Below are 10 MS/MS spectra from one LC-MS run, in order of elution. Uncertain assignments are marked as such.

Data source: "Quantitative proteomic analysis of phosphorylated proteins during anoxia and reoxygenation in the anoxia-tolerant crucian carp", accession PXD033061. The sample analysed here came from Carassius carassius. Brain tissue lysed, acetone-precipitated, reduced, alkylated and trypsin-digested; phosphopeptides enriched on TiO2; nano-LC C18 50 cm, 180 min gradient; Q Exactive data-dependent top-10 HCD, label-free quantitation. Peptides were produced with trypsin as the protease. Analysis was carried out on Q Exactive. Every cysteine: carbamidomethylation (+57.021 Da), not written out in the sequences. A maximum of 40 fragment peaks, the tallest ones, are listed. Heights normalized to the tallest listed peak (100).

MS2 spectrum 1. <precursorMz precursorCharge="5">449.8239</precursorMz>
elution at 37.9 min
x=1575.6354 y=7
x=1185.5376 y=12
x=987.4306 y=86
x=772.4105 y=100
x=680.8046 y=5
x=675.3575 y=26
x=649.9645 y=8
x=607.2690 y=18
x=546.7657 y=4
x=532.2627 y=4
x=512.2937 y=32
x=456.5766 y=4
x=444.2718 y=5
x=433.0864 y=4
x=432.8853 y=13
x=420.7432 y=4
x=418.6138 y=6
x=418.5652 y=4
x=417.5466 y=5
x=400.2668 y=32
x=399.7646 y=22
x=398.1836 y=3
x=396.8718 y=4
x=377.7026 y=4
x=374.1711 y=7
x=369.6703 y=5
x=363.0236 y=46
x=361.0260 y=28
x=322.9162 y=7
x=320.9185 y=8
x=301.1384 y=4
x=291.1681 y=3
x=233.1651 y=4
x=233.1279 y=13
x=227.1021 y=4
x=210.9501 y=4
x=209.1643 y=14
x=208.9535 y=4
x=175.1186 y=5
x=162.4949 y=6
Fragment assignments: 175.1186 -> y1 +R, 512.2937 -> y4 +SHL, 675.3575 -> y5 +Y, 772.4105 -> y6 +P, 987.4306 -> b8, 607.2690 -> b10 2+ +PE, 680.8046 -> b11 2+ +F, 377.7026 -> y6-H2O 2+, 227.1021 -> int(PE), 374.1711 -> int(PEF)
Top hit: AQQHQHEQPEFIPYSHLR
Match confidence: fairly confident, 90%

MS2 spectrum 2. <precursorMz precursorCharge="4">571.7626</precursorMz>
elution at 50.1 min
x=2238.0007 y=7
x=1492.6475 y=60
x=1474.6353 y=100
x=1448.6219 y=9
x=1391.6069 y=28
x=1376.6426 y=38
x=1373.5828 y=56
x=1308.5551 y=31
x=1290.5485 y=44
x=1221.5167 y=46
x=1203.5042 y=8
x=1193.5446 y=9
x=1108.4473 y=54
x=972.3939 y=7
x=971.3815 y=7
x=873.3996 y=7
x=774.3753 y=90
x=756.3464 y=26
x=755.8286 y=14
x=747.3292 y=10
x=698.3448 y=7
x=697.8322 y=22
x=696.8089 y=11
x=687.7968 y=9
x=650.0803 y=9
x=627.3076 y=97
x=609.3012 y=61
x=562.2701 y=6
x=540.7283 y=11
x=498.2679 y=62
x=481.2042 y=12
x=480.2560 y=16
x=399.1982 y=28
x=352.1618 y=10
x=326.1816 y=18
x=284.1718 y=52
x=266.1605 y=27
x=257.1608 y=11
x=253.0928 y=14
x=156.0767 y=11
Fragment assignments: 284.1718 -> y2 +HK, 399.1982 -> y3 +D, 498.2679 -> y4 +V, 627.3076 -> y5 +E, 774.3753 -> y6 +F, 257.1608 -> b2 +KQ, 971.3815 -> b8, 1108.4473 -> b9 +H, 1221.5167 -> b10 +L, 1308.5551 -> b11 +S, 755.8286 -> b13 2+ +TT, 266.1605 -> y2-H2O, 480.2560 -> y4-H2O, 609.3012 -> y5-H2O, 326.1816 -> b3-H3PO4, 873.3996 -> b8-H3PO4, 1203.5042 -> b10-H2O, 562.2701 -> b10-H3PO4 2+, 1290.5485 -> b11-H2O, 1391.6069 -> b12-H2O, 1492.6475 -> b13-H2O, 253.0928 -> int(DH), 352.1618 -> int(VDH), 481.2042 -> int(EVDH)
Top hit: KQS[Phospho]PSYEAHLSTTFEVDHK
Match confidence: leaning, 75%
Next best: KQSPSY[Phospho]EAHLSTTFEVDHK (doubtful, 15%); KQSPS[Phospho]YEAHLSTTFEVDHK (doubtful, 5%)
Same sequence; the site is what is uncertain.

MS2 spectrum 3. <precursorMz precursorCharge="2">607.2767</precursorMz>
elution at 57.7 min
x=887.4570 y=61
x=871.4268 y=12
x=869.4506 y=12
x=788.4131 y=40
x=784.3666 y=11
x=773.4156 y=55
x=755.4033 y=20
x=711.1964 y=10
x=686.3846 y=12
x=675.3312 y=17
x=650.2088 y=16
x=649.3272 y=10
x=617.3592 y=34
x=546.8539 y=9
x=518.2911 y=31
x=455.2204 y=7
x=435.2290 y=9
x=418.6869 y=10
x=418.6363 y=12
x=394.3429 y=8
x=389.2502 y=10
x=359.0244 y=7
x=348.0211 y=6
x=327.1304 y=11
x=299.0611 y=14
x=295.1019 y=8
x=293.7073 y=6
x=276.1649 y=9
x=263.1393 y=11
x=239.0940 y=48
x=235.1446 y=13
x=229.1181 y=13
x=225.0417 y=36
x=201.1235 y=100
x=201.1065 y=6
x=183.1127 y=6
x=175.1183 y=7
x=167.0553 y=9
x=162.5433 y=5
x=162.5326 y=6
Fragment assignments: 175.1183 -> y1 +R, 276.1649 -> y2 +T, 389.2502 -> y3 +I, 518.2911 -> y4 +E, 617.3592 -> y5 +V, 784.3666 -> y6 +S[Phospho], 229.1181 -> b2 +DL, 686.3846 -> y6-H3PO4, 773.4156 -> y7-H3PO4, 887.4570 -> y8-H3PO4, 201.1235 -> a2
Top hit: DLNSS[Phospho]VEITR
Match confidence: confident, 98%

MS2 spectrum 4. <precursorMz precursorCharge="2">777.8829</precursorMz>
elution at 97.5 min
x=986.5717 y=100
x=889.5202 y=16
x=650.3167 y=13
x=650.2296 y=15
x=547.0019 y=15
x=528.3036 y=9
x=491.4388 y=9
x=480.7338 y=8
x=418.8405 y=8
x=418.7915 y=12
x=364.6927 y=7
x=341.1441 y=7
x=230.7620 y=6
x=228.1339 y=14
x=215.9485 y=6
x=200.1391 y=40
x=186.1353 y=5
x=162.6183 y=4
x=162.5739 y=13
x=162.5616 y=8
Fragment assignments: 889.5202 -> y8, 986.5717 -> y9 +P, 228.1339 -> b2 +NI, 528.3036 -> y10-H3PO4 2+, 200.1391 -> a2
Top hit: NISSS[Phospho]PPGYNLVVK
Match confidence: leaning, 65%
Next best: NIS[Phospho]SSPPGYNLVVK (doubtful, 15%); NISS[Phospho]SPPGYNLVVK (doubtful, 10%)
Same sequence; the site is what is uncertain.

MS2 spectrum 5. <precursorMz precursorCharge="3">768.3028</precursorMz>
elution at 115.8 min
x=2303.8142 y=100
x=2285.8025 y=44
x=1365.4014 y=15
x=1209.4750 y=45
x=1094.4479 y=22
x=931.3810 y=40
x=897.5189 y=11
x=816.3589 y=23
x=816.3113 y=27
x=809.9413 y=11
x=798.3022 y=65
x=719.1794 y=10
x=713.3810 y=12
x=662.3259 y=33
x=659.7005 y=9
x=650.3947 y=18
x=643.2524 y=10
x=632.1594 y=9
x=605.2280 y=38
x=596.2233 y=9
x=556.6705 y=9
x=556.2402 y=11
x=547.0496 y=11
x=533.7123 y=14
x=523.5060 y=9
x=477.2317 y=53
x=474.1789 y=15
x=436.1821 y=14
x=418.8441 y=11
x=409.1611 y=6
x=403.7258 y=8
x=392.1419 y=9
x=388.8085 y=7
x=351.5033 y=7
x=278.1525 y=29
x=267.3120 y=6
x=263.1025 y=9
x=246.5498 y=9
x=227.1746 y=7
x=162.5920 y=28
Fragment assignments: 278.1525 -> y2 +MK, 816.3589 -> y6, 931.3810 -> y7 +D, 1094.4479 -> y8 +Y, 1209.4750 -> y9 +D, 816.3113 -> b7, 474.1789 -> b8 2+ +M, 605.2280 -> b10 2+ +FD, 477.2317 -> b4-H3PO4, 798.3022 -> b7-H2O, 556.2402 -> b10-H3PO4 2+, 596.2233 -> b10-H2O 2+, 263.1025 -> int(FD), 392.1419 -> int(DFE)
Top hit: NRHS[Phospho]PSGMFDYDFEFDMK
Match confidence: fairly confident, 90%

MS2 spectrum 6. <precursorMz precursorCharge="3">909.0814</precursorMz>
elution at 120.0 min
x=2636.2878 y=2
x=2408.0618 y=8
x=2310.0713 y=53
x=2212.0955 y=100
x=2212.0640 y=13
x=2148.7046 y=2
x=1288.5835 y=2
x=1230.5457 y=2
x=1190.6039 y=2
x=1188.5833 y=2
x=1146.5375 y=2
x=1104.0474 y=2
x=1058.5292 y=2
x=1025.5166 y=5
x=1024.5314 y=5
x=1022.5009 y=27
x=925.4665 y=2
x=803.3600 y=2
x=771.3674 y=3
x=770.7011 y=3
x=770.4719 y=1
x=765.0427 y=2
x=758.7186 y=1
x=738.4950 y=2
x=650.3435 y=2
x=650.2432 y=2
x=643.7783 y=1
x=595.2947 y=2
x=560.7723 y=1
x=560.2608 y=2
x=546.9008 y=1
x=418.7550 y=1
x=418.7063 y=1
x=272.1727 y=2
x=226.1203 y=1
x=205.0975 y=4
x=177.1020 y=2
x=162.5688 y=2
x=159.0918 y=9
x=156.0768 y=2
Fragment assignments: 272.1727 -> y2 +PR, 1022.5009 -> y10, 643.7783 -> y12 2+ +PS[Phospho], 2408.0618 -> y23, 803.3600 -> y23 3+, 205.0975 -> b2 +GF, 1188.5833 -> y12-H3PO4, 2310.0713 -> y23-H3PO4, 177.1020 -> a2
Top hit: GFIPPSLTSSTLAS[Phospho]PS[Phospho]PPSSGHSTPR
Match confidence: doubtful, 30%
Next best: GFIPPS[Phospho]LTSSTLASPS[Phospho]PPSSGHSTPR (doubtful, 10%); GFIPPSLTSS[Phospho]TLASPS[Phospho]PPSSGHSTPR (doubtful, 5%); GFIPPSLTS[Phospho]STLASPS[Phospho]PPSSGHSTPR (doubtful, 5%)
Same sequence; the site is what is uncertain.

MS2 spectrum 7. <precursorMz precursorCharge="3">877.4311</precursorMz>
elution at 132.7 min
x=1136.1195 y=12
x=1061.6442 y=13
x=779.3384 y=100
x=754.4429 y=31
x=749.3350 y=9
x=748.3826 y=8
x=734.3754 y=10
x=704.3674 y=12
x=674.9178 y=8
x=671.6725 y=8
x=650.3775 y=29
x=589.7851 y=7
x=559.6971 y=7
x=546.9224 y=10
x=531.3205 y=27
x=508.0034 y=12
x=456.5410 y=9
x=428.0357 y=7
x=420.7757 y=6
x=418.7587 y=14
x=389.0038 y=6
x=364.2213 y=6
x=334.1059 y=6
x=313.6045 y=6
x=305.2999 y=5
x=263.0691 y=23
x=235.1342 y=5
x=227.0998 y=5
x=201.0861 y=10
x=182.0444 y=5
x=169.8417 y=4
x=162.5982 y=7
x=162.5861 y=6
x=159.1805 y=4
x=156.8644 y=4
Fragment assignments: 754.4429 -> y7, 531.3205 -> y10 2+ +PPL, 263.0691 -> b2 +DM[Oxidation], 334.1059 -> b3 +A
Top hit: DM[Oxidation]ATS[Phospho]TEELRLPEPPLPAIQPTK
Match confidence: doubtful, 30%
Next best: DM[Oxidation]ATST[Phospho]EELRLPEPPLPAIQPTK (doubtful, 15%); DM[Oxidation]AT[Phospho]STEELRLPEPPLPAIQPTK (doubtful, 15%)
Same sequence; the site is what is uncertain.

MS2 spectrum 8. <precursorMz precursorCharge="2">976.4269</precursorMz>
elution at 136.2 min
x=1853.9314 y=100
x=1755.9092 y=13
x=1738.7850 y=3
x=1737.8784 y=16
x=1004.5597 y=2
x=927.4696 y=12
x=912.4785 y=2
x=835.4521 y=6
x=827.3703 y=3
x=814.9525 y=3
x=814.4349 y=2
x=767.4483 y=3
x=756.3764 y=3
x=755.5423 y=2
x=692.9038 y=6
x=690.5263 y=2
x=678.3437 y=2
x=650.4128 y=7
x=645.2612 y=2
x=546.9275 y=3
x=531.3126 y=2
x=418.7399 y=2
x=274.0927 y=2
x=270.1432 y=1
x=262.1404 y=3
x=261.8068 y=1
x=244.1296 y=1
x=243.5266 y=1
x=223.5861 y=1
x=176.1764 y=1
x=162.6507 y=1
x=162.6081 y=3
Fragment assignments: 262.1404 -> y2 +DK, 531.3126 -> y5 +LGV, 767.4483 -> y7 +HV, 244.1296 -> y2-H2O, 912.4785 -> y8-H2O, 827.3703 -> y15-H3PO4 2+, 270.1432 -> b3-H3PO4
Top hit: SLS[Phospho]TSGES[Phospho]LYHVLGVDK
Match confidence: doubtful, 25%
Next best: SLS[Phospho]TS[Phospho]GESLYHVLGVDK (doubtful, 10%); S[Phospho]LSTSGES[Phospho]LYHVLGVDK (doubtful, 10%); SLS[Phospho]T[Phospho]SGESLYHVLGVDK (doubtful, 5%)
Same sequence; the site is what is uncertain.

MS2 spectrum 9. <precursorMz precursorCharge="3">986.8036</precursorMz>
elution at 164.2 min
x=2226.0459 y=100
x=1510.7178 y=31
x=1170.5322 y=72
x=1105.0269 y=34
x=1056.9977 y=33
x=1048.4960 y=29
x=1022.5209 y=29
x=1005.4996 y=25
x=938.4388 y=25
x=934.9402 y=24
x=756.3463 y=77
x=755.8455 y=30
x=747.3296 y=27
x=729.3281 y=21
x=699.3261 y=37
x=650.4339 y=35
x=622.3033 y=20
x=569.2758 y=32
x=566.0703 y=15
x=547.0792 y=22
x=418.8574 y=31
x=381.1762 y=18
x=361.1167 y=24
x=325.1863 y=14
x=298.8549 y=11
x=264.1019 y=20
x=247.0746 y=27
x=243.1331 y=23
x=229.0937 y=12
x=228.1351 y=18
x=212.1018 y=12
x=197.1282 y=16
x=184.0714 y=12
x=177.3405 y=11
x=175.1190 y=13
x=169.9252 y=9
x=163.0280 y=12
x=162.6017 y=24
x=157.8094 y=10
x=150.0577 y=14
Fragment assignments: 150.0577 -> y1 +M, 264.1019 -> y2 +N, 1022.5209 -> b9, 569.2758 -> b10 2+ +D, 1510.7178 -> b13 +MNQ, 755.8455 -> b13 2+, 1056.9977 -> b18 2+, 2226.0459 -> b19 +L, 247.0746 -> y2-NH3, 361.1167 -> y3-NH3, 1005.4996 -> b9-NH3, 747.3296 -> b13-NH3 2+, 1105.0269 -> b19-NH3 2+, 228.1351 -> int(NL), 229.0937 -> int(NN), 243.1331 -> int(LE)
Top hit: LSHAKEENLDMNQMLEQTLLELNNM
Match confidence: fairly confident, 90%

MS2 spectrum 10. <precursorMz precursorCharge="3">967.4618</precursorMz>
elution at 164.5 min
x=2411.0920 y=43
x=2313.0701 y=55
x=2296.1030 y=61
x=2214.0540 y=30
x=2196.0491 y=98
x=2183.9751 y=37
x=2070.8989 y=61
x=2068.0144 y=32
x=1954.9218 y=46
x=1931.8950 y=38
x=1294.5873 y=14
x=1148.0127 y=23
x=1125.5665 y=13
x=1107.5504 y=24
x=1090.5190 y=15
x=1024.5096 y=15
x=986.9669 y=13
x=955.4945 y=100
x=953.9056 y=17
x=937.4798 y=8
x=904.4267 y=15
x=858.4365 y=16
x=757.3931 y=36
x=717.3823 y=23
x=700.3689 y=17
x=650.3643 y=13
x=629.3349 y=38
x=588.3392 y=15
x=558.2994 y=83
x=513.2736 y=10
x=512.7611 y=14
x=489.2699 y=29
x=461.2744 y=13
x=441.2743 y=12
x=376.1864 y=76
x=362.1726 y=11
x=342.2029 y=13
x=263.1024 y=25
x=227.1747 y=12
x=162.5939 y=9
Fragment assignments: 558.2994 -> y6, 629.3349 -> y7 +A, 700.3689 -> y8 +A, 757.3931 -> y9 +G, 858.4365 -> y10 +T, 955.4945 -> y11 +P, 1294.5873 -> y14 +ATS[Phospho], 2070.8989 -> y20, 2183.9751 -> y21 +L, 263.1024 -> b2 +FD, 376.1864 -> b3 +L, 489.2699 -> b4 +L, 588.3392 -> b5 +V, 717.3823 -> b6 +E, 937.4798 -> y11-H2O, 1024.5096 -> y12-H3PO4, 512.7611 -> y12-H3PO4 2+, 1125.5665 -> y13-H3PO4, 953.9056 -> y19-NH3 2+, 986.9669 -> y20-H3PO4 2+, 1148.0127 -> y22-H2O 2+, 461.2744 -> a4, 227.1747 -> int(LL), 342.2029 -> int(DLL)
Top hit: FDLLVELFQDEEKATS[Phospho]PTGAAPATGGR
Match confidence: confident, 99%